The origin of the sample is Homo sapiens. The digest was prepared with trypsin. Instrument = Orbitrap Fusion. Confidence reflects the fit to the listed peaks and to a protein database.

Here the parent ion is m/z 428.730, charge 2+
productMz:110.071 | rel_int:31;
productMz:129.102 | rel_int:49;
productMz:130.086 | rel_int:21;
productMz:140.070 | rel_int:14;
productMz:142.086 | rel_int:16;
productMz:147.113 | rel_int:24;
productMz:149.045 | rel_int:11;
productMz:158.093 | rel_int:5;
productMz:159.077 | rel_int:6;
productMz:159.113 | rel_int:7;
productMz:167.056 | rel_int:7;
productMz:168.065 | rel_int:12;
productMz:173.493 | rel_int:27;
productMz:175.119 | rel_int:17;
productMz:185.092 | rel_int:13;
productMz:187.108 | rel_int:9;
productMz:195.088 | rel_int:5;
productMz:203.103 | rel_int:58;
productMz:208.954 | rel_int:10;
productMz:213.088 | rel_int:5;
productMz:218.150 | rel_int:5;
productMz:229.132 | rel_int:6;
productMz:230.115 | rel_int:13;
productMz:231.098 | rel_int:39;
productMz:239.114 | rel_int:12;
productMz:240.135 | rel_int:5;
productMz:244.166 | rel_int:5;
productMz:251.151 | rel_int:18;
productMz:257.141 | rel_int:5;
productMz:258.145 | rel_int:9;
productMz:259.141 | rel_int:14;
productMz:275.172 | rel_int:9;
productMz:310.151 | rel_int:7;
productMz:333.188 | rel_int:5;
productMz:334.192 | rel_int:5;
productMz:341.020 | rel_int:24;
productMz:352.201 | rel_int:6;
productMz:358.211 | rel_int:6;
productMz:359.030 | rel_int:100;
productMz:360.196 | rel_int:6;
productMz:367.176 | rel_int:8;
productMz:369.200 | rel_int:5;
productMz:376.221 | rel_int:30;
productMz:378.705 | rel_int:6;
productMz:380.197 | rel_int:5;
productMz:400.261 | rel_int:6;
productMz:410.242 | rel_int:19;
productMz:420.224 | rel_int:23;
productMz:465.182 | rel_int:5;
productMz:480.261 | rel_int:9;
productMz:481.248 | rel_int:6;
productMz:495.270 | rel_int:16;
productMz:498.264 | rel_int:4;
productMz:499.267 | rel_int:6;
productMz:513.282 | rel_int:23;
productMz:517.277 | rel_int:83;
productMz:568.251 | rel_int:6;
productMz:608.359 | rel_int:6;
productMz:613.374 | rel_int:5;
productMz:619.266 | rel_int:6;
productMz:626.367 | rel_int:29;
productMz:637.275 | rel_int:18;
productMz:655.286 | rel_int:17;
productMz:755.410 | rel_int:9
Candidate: TELHTQK (0.99)
Mods: none
Monoisotopic mass: 855.4450 Da
Share of listed intensity explained: 44%
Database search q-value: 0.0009
From protein: Serine/threonine-protein kinase MRCK alpha (CDC42BPA, Q5VT25)
Cleavage: one end was not made by the enzyme
Assigned peaks:
110.071 → immonium H
129.102 → y1-H2O
130.086 → y1-NH3
147.113 → y1
203.103 → a2
213.088 → b2-H2O
231.098 → b2
257.141 → y4^2
258.145 → y2-NH3
275.172 → y2
334.192 → int LHT-H2O
352.201 → int LHT
358.211 → y3-H2O
367.176 → int HTQ
369.200 → y6-H2O^2
376.221 → y3
380.197 → int ELH
420.224 → parent-NH3^2
480.261 → int LHTQ
481.248 → b4
495.270 → y4-H2O
513.282 → y4
608.359 → y5-H2O
626.367 → y5
755.410 → y6